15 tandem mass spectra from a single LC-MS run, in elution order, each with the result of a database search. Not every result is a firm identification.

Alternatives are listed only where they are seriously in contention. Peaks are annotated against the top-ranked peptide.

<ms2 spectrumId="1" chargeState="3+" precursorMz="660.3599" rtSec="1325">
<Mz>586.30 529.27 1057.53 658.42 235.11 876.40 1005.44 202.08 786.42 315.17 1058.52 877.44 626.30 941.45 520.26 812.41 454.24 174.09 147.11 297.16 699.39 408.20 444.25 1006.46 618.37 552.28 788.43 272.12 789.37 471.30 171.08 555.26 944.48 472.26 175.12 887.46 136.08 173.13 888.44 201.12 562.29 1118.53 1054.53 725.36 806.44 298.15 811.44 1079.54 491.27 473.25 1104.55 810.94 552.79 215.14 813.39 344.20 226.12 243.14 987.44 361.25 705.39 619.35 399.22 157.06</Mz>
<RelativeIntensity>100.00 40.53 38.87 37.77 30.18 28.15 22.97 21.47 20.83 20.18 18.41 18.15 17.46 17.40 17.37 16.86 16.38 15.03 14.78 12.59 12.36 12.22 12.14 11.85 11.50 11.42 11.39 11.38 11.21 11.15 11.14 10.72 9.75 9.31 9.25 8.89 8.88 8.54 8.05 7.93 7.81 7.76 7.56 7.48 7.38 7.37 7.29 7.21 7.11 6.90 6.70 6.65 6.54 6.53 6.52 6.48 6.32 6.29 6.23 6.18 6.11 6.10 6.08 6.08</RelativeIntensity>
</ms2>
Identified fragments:
- 147.11: y1 +K
- 361.25: y3 +TI
- 658.42: y6 +PTV
- 811.44: y15^2
- 471.30: b4
- 618.37: b5 +F
- 806.44: b7 +ST
- 1079.54: b10 +ASD
- 344.20: b6-H2O^2
- 788.43: b7-H2O
Call: K(me)SQIFSTASDNQPTVTIK [outside chance, 30%] or anything else [favoured, 70%]

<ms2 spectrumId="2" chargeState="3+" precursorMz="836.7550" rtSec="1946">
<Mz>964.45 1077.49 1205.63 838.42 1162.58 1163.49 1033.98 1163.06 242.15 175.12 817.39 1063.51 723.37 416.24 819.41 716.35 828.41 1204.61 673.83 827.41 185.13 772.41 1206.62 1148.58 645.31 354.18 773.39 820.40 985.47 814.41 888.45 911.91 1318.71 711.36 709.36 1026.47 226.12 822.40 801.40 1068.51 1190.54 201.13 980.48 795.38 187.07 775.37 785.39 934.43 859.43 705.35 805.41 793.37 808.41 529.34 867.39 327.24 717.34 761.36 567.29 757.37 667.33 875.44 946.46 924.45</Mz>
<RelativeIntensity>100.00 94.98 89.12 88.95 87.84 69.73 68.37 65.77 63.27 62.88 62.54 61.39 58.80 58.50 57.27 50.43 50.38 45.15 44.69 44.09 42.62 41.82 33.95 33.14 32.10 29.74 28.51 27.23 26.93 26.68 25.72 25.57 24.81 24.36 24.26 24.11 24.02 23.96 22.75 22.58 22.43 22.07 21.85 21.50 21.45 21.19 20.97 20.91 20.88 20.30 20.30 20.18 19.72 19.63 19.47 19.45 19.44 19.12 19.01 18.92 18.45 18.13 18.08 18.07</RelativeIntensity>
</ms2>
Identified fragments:
- 175.12: y1 +R
- 645.31: y6
- 817.39: y8 +TA
- 964.45: y9 +F
- 1063.51: y10 +V
- 1162.58: y11 +V
- 911.91: y16^2
- 985.47: y17^2 +F
- 1033.98: y18^2 +P
- 1077.49: y19^2 +S
- 775.37: y21^3 +GI
- 185.13: b2 +AL
- 242.15: b3 +G
- 673.83: b12^2
- 723.37: b13^2 +V
- 1068.51: y19-H2O^2
- 980.48: b18-H2O^2
Call: ALGISPFH(cam)EHAEVVFTANDSGPR [outside chance, 35%] or ALGISPFHEH(cam)AEVVFTANDSGPR [outside chance, 30%] or ALGISPFHEHAE(cam)VVFTANDSGPR [outside chance, 5%] or anything else [outside chance, 30%]
Same sequence; the site is what is uncertain.

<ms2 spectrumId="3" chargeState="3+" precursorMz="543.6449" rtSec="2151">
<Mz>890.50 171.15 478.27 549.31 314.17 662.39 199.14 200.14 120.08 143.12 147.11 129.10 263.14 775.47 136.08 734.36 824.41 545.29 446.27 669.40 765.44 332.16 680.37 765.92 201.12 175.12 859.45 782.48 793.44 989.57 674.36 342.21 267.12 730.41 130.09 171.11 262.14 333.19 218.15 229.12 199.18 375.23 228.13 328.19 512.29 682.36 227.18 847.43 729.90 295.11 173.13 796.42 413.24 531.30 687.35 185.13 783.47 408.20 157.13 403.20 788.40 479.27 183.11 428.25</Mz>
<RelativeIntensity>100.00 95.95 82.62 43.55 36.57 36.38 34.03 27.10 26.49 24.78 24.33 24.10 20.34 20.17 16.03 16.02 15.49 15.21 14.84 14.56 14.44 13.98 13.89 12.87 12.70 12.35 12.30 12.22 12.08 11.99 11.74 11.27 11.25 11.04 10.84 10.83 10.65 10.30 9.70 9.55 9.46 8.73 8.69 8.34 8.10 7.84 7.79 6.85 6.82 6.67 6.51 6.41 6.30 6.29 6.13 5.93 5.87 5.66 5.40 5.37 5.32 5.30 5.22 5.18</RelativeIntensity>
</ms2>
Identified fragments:
- 147.11: y1 +K
- 262.14: y2 +D
- 375.23: y3 +L
- 734.36: y6 +NNM
- 847.43: y7 +I
- 729.90: y12^2
- 171.11: b2 +VA
- 428.25: b4 +DK(me)
- 669.40: b6 +IQ
- 782.48: b7 +L
- 129.10: y1-H2O
- 130.09: y1-NH3
- 765.44: b7-NH3
- 143.12: a2
Call: VADK(me)IQLINNMLDK [favoured, 70%] or VAD(me)KIQLINNMLDK [outside chance, 20%]
Same sequence; the site is what is uncertain.
Protein match: Phosphoglycerate kinase 1 (PGK1, P00558); Location: 217-230; Protein's organism: Homo sapiens

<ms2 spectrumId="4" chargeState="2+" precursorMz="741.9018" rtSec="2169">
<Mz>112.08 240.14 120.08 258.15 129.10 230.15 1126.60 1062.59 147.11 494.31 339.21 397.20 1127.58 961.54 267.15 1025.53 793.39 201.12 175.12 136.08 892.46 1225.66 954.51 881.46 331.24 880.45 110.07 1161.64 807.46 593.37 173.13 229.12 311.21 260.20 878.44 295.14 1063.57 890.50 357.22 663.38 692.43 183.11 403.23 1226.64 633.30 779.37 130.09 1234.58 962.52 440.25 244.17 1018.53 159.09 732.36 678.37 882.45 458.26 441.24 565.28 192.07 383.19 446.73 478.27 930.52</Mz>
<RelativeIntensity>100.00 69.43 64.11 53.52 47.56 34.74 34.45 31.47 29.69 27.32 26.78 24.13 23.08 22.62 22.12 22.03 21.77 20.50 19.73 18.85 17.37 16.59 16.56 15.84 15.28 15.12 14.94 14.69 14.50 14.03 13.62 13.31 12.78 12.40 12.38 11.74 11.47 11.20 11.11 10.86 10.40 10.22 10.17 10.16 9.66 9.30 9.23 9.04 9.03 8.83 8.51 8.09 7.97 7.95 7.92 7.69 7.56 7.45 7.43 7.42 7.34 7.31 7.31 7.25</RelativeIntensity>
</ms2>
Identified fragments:
- 147.11: y1 +K
- 260.20: y2 +L
- 331.24: y3 +A
- 494.31: y4 +Y
- 593.37: y5 +V
- 692.43: y6 +V
- 807.46: y7 +D
- 954.51: y8 +M(ox)
- 1025.53: y9 +A
- 1126.60: y10 +T
- 1225.66: y11 +V
- 258.15: b2 +K(fo)T
- 357.22: b3 +V
- 458.26: b4 +T
- 130.09: y1-NH3
- 961.54: y9-CH4SO
- 1062.59: y10-CH4SO
- 240.14: b2-H2O
- 339.21: b3-H2O
- 440.25: b4-H2O
- 441.24: b4-NH3
- 129.10: a1
- 230.15: a2
- 173.13: int TV-CO
- 183.11: int TV-H2O
- 201.12: int TV
- 136.08: imm(Y)
Call: K(fo)TVTAM(ox)DVVYALK [probable, 90%]
Protein match: Histone H4 (H4C1, P62805); Location: 80-92; Protein's organism: Homo sapiens

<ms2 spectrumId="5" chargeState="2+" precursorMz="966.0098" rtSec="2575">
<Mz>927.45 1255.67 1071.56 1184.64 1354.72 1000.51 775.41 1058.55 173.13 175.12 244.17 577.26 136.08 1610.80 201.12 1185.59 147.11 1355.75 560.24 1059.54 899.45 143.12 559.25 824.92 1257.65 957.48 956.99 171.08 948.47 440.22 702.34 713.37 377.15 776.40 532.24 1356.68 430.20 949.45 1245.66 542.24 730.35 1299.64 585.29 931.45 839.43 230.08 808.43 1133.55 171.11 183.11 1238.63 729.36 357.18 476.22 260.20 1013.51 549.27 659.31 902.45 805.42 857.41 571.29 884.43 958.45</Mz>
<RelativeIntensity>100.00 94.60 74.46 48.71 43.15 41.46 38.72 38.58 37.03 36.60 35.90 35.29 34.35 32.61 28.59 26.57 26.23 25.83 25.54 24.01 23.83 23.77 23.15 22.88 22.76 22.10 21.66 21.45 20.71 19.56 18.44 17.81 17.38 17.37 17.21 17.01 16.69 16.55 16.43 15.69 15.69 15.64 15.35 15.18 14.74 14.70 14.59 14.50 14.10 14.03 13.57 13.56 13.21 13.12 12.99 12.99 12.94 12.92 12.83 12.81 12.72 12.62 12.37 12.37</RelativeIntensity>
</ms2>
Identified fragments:
- 147.11: y1 +K
- 571.29: y5
- 899.45: y8 +GEK(me)
- 1000.51: y9 +T
- 1071.56: y10 +A
- 1184.64: y11 +L
- 1255.67: y12 +A
- 1354.72: y13 +V
- 808.43: y15^2 +NF
- 201.12: b2 +TV
- 577.26: b5 +DNF
- 1238.63: y12-NH3
- 857.41: y16-NH3^2
- 183.11: b2-H2O
- 559.25: b5-H2O
- 560.24: b5-NH3
- 659.31: b6-NH3
- 729.36: b7-H2O
- 730.35: b7-NH3
- 884.43: b17-NH3^2
- 173.13: a2
- 956.99: prec-H2O^2
- 957.48: prec-NH3^2
- 230.08: int DN
- 377.15: int DNF
- 476.22: int VDNF
- 136.08: imm(Y)
Call: TVDNFVALATGEK(me)GFGYK [favoured, 65%] or TVDNFVALATGE(me)KGFGYK [outside chance, 25%] or anything else [outside chance, 10%]
Same sequence; the site is what is uncertain.
Protein match: Peptidyl-prolyl cis-trans isomerase B (PPIB, P23284); Location: 72-89; Protein's organism: Homo sapiens

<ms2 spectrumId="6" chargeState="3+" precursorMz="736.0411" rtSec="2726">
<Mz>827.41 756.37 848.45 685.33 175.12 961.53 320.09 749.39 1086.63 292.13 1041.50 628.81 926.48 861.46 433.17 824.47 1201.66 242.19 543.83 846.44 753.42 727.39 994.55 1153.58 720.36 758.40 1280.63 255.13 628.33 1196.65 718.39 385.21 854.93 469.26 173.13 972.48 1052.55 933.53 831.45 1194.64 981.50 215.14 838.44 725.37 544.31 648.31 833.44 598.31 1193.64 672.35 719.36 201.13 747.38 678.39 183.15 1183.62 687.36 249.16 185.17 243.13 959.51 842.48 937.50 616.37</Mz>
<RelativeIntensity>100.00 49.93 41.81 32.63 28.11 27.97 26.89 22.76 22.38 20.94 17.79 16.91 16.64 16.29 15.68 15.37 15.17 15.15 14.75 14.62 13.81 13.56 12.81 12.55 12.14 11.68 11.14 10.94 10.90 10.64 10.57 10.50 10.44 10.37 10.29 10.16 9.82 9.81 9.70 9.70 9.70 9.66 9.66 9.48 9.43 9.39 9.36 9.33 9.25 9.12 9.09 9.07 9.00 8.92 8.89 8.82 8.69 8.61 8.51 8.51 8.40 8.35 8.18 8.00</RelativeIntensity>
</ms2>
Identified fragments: no assignments
Call: unassigned

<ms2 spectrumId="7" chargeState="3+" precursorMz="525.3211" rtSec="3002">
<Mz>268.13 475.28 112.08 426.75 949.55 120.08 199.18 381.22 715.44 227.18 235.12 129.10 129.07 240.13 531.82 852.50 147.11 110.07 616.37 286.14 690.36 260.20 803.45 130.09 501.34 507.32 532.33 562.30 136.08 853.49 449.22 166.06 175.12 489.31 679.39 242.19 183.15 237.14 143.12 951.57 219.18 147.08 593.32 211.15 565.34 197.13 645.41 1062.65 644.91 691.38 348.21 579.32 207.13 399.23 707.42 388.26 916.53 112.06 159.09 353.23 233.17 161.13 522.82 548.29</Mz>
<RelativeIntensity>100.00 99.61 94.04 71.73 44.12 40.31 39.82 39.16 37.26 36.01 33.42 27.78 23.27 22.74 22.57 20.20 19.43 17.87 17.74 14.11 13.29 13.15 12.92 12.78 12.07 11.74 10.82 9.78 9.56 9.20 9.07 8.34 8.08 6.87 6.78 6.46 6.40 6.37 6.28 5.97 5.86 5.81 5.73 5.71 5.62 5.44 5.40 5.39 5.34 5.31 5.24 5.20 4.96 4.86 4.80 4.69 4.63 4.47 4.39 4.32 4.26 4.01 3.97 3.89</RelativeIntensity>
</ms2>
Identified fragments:
- 147.11: y1 +K
- 260.20: y2 +L
- 388.26: y3 +Q
- 501.34: y4 +I
- 616.37: y5 +D
- 715.44: y6 +V
- 852.50: y7 +H
- 426.75: y7^2
- 949.55: y8 +P
- 475.28: y8^2
- 1062.65: y9 +L
- 531.82: y9^2
- 644.91: y11^2 +LI
- 286.14: b2 +EK(fo)
- 399.23: b3 +L
- 129.10: y1-H2O
- 130.09: y1-NH3
- 522.82: y9-H2O^2
- 268.13: b2-H2O
- 381.22: b3-H2O
- 183.15: int LP-CO
- 199.18: int LI-CO
- 207.13: int PH-CO
- 211.15: int LP
- 227.18: int LI
- 235.12: int PH
- 449.22: int PHVD
- 562.30: int PHVDI
- 690.36: int PHVDIQ
- 110.07: imm(H)
Call: EK(fo)LILPHVDIQLK [probable, 85%] or (fo)-EKLILPHVDIQLK [outside chance, 5%]
Same sequence; the site is what is uncertain.
Protein match: Isocitrate dehydrogenase [NADP], mitochondrial (IDH2, P48735); Location: 68-80; Protein's organism: Homo sapiens

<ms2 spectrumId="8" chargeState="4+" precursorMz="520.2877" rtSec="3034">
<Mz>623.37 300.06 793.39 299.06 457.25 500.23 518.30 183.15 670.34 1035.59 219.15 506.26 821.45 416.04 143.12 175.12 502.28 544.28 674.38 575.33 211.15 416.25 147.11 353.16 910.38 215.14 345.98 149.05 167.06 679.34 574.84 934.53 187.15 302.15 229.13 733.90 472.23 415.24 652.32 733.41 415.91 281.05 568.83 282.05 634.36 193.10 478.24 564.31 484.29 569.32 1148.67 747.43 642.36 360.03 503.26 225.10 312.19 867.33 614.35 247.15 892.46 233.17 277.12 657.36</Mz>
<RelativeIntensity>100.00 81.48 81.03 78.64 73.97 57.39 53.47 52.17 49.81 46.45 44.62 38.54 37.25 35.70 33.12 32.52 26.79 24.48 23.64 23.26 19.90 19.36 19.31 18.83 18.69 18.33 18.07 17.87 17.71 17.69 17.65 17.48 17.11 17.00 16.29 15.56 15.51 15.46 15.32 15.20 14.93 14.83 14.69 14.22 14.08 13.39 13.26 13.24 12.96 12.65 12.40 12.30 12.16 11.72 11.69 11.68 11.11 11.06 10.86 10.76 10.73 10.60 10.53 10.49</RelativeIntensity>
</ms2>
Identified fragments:
- 175.12: y1 +R
- 674.38: y5
- 821.45: y6 +F
- 934.53: y7 +L
- 1035.59: y8 +T
- 518.30: y8^2
- 1148.67: y9 +I
- 574.84: y9^2
- 623.37: y10^2 +P
- 415.91: y10^3
- 733.41: y12^2 +GY
- 225.10: b2 +HS
- 353.16: b3 +Q
- 500.23: b4 +F
- 670.34: b6 +IG
- 657.36: y5-NH3
- 614.35: y10-H2O^2
- 652.32: b6-H2O
- 472.23: a4
- 312.19: int PIT
- 416.25: y10^3+i
- 733.90: y12^2+i
Call: HSQFIGYPITLFVEK(me)ER [uncertain, 50%] or HSQFIGYPITLFVE(me)KER [outside chance, 20%] or HSQFIGYPITLFVEKE(me)R [outside chance, 20%]
Same sequence; the site is what is uncertain.
Protein match: Heat shock protein HSP 90-alpha (HSP90AA1, P07900); Location: 210-226; Protein's organism: Homo sapiens

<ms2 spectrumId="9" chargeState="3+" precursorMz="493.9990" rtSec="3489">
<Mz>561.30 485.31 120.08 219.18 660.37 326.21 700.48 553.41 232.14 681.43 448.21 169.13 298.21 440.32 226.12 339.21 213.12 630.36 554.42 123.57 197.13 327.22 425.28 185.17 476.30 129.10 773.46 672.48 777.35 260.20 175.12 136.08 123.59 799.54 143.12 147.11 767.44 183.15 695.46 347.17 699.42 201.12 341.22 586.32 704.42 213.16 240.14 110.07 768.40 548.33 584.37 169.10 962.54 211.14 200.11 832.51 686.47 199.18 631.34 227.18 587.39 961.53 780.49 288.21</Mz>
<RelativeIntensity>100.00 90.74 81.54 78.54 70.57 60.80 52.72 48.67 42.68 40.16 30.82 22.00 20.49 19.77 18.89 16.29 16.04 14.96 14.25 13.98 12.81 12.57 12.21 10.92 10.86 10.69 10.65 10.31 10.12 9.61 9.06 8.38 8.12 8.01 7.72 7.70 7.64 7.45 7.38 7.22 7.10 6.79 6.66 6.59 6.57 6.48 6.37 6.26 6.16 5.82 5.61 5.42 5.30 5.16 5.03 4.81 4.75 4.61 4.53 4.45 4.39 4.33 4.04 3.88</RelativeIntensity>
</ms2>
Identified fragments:
- 147.11: y1 +K
- 260.20: y2 +L
- 485.31: y4 +PQ
- 584.37: y5 +V
- 681.43: y6 +P
- 341.22: y6^2
- 780.49: y7 +V
- 440.32: b4
- 553.41: b5 +I
- 700.48: b6 +F
- 799.54: b7 +V
- 129.10: y1-H2O
- 197.13: b2-NH3
- 298.21: int AII
- 120.08: imm(F)
Call: K(me)AIIIFVPVPQLK [probable, 90%]
Protein match: Small ribosomal subunit protein eS7 (RPS7, P62081); Location: 58-70; Protein's organism: Homo sapiens

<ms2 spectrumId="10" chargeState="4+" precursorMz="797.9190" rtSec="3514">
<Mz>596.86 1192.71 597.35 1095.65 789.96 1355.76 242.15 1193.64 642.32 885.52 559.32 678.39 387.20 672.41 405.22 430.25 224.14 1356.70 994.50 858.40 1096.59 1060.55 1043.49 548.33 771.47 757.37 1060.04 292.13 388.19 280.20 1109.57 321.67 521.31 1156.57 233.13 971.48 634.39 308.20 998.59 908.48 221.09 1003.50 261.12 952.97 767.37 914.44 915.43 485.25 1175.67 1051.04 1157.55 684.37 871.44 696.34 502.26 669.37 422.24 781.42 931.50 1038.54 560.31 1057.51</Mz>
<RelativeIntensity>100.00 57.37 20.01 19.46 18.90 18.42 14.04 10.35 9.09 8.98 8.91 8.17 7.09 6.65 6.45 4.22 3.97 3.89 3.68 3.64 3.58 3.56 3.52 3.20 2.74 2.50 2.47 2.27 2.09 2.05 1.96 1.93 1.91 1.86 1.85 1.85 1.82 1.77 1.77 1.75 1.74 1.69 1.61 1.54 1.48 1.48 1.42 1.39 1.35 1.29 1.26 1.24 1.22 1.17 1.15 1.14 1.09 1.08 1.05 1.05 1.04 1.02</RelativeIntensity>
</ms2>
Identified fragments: no assignments
Call: none found

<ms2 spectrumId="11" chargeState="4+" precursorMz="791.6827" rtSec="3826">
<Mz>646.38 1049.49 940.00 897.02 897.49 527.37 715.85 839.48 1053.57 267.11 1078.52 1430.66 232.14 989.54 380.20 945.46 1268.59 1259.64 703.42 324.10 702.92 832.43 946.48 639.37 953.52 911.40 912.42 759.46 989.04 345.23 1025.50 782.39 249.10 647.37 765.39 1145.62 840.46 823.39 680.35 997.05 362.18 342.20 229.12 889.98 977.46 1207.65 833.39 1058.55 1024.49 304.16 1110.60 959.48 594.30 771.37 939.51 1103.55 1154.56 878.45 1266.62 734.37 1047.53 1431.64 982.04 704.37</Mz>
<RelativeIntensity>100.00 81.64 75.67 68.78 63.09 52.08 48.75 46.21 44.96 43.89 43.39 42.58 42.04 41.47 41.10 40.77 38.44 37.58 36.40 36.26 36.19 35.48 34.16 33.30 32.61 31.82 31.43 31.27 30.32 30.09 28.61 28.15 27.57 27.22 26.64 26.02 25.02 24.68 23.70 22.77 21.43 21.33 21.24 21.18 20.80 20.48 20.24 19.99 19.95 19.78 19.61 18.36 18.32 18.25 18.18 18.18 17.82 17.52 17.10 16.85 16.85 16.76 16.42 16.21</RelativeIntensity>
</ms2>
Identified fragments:
- 527.37: y4
- 646.38: y11^2
- 702.92: y12^2 +L
- 759.46: y13^2 +I
- 839.48: y14^2 +C(cam)
- 953.52: y16^2 +LD
- 989.04: y17^2 +A
- 1053.57: y18^2 +E
- 945.46: b10
- 1058.55: b11 +L
- 594.30: b12^2 +E
- 1025.50: b20-NH3^2
- 703.42: y12^2+i
- 989.54: y17^2+i
Call: KDGNASGTTLLEALDC(cam)ILPPTRPTDK(me)PLR [outside chance, 35%] or anything else [favoured, 65%]

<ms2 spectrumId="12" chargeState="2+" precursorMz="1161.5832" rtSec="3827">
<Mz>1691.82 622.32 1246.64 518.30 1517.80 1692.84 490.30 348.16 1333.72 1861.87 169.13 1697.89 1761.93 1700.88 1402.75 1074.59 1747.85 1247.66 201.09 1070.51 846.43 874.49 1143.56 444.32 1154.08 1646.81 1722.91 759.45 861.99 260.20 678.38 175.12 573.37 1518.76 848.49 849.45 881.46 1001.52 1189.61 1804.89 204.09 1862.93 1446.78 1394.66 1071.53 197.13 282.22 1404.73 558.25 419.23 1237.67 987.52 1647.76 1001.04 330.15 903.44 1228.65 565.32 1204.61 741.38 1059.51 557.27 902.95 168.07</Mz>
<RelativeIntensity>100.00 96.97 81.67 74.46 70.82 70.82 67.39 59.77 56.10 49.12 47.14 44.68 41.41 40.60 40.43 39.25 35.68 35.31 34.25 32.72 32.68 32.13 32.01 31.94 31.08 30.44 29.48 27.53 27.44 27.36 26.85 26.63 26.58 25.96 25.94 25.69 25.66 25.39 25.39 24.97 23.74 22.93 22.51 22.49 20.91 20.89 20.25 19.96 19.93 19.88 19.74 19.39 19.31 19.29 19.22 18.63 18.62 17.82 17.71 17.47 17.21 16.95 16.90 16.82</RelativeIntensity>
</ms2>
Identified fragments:
- 260.20: y2 +IK
- 444.32: y4 +AL
- 573.37: y5 +E
- 759.45: y7 +SV
- 874.49: y8 +D
- 1074.59: y10 +SL
- 1189.61: y11 +D
- 1246.64: y12 +G
- 1402.75: y13 +K(fo)
- 1517.80: y14 +D
- 1646.81: y15 +E
- 1747.85: y16 +T
- 1861.87: y17 +N
- 201.09: b2 +EA
- 348.16: b3 +F
- 1228.65: y12-H2O
- 330.15: b3-H2O
- 557.27: b5-H2O
- 558.25: b5-NH3
Call: EAFLNTEDK(fo)GDSLDSVEALIK [probable, 90%]
Protein match: Spectrin alpha chain, non-erythrocytic 1 (SPTAN1, Q13813); Location: 1465-1485; Protein's organism: Homo sapiens

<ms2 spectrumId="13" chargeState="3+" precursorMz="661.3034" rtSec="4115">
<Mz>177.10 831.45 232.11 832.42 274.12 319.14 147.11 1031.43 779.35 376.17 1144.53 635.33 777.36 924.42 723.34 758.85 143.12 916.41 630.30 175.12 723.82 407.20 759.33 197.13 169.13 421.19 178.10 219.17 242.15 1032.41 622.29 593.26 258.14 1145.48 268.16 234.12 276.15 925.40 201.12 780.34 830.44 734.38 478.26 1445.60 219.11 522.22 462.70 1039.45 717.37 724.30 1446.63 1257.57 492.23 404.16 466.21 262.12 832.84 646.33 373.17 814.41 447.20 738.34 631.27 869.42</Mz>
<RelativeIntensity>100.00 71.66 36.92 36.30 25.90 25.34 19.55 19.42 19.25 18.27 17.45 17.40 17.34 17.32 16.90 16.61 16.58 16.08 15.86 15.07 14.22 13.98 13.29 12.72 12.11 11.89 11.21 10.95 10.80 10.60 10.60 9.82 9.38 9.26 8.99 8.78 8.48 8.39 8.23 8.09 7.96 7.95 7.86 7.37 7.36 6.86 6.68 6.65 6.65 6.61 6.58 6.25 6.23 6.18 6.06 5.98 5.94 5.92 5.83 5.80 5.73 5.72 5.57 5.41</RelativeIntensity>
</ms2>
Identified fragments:
- 147.11: y1 +K
- 276.15: y2 +E
- 407.20: y3 +M
- 522.22: y4 +D
- 593.26: y5 +A
- 779.35: y6 +W
- 916.41: y7 +H
- 1031.43: y8 +D
- 622.29: y10^2 +VL
- 723.34: y12^2 +SD
- 758.85: y13^2 +A
- 319.14: b2 +(cam)-FN
- 466.21: b3 +F
- 258.14: y2-H2O
- 177.10: a1
- 373.17: int ASDV
- 178.10: a1+i
Call: (cam)-FNFASDVLDHWADMEK [favoured, 70%] or anything else [outside chance, 30%]

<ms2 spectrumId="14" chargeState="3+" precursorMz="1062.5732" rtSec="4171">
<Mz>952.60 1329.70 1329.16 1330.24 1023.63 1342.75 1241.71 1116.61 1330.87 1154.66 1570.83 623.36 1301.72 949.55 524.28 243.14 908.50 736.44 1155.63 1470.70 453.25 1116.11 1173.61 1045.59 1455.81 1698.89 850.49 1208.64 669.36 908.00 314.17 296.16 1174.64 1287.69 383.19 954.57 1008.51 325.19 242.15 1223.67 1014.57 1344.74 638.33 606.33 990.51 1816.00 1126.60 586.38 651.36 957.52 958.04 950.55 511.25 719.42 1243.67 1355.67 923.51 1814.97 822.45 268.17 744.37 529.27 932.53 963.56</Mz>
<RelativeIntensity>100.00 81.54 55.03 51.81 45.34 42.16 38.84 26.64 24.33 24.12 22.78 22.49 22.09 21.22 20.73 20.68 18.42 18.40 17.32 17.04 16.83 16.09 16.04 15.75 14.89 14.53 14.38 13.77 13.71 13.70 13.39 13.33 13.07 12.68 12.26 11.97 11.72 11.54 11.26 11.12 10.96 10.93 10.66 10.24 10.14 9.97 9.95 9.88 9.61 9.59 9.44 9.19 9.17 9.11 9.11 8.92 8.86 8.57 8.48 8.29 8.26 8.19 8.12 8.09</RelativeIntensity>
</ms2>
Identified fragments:
- 1301.72: y11
- 651.36: y11^2
- 1814.97: y17
- 908.00: y17^2
- 957.52: y18^2 +V
- 1116.11: y21^2 +GFL
- 243.14: b2 +EL
- 314.17: b3 +A
- 529.27: b5 +SQ
- 296.16: b3-H2O
- 383.19: b4-H2O
- 511.25: b5-H2O
- 908.50: y17^2+i
- 1116.61: y21^2+i
Call: ELASQPDVDGFLVGGASLKPE(me)FVDIINAK(me)Q [outside chance, 15%] or ELASQPDVDGFLVGGASLKPEFVD(me)IINAK(me)Q [outside chance, 10%] or anything else [favoured, 75%]
Same sequence; the site is what is uncertain.

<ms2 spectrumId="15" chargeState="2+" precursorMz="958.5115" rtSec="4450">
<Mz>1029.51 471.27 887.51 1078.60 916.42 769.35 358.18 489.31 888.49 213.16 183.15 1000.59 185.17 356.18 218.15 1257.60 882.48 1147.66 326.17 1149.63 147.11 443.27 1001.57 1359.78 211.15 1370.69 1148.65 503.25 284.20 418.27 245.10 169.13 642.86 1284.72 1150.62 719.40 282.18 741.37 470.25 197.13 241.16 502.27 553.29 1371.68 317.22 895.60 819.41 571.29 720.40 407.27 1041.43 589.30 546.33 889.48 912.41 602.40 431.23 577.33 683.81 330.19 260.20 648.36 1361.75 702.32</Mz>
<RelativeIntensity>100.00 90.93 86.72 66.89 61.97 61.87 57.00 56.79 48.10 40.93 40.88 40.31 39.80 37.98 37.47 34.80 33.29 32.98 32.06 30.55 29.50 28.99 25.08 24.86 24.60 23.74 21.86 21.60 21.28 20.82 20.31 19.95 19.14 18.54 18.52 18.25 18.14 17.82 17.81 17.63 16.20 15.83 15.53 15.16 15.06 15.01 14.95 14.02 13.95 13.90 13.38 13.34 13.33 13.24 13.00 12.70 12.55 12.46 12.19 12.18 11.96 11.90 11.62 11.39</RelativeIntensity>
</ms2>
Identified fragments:
- 147.11: y1 +K
- 218.15: y2 +A
- 317.22: y3 +V
- 418.27: y4 +T
- 546.33: y5 +Q
- 887.51: y8 +PML
- 1000.59: y9 +L
- 1147.66: y10 +F
- 1284.72: y11 +H
- 642.86: y11^2
- 241.16: b2 +(fo)-VL
- 356.18: b3 +D
- 503.25: b4 +F
- 769.35: b6 +EH
- 916.42: b7 +F
- 1029.51: b8 +L
- 1257.60: b10 +PM
- 1370.69: b11 +L
- 741.37: b12-NH3^2
- 213.16: a2
- 183.15: int LP-CO
- 211.15: int LP
- 470.25: int PMLQ
Call: (fo)-VLDFEHFLPMLQTVAK [probable, 85%] or anything else [outside chance, 15%]
Protein match: Myosin light polypeptide 6 (MYL6, P60660); Location: 64-79; Protein's organism: Homo sapiens

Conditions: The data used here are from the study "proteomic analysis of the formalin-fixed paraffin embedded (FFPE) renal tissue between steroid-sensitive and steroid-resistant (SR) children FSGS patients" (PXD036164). The specimen is from Homo sapiens. Recorded for this sample: material: kidney biopsy, formalin-fixed paraffin-embedded; clinical group: focal segmental glomerulosclerosis (children). Proteolytic enzyme: trypsin. For these measurements the instrument was Q Exactive HF and fragmentation was done by HCD.